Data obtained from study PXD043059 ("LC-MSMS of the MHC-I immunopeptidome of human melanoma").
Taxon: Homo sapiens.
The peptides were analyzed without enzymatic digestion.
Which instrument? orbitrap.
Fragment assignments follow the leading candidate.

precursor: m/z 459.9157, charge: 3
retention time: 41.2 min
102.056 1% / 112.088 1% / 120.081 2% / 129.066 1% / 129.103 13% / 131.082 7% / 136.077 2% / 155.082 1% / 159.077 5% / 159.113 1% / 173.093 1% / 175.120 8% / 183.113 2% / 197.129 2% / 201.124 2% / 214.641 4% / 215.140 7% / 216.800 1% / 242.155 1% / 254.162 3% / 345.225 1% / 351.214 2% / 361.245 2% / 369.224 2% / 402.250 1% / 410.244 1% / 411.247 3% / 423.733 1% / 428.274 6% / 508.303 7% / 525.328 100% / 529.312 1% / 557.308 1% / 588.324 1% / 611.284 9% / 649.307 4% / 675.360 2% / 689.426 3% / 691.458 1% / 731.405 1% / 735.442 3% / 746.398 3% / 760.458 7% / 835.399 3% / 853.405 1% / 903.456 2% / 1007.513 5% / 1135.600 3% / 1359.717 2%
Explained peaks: y1 +R (175.120); y3 +PR (428.274); y3(2+) (214.641); y4 +P (525.328); y8 (1007.513); y9 +K (1135.600); b7 (853.405); y3-17 (411.247); y4-17 (508.303); b4-18 (410.244); b5-18 (557.308); b7-18 (835.399); a1 (102.056); a2 (215.140); internal PR (254.162); internal PPR (351.214); imm. R-17 (112.088); imm. F (120.081); imm. Y (136.077)
Best candidate: EIKGFYDPPRR
Match probability: 98%
Lower-ranked matches: none
Mods: none | Theoretical neutral mass: 1376.7201 Da | Intensity explained: 65% | Bond coverage: 5 of 10 | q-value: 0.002 | Protein match: Heterogeneous nuclear ribonucleoprotein H3 (HNRNPH3, P31942) | Stretches of unproven order: E1-I2, G4-D7, P9-R10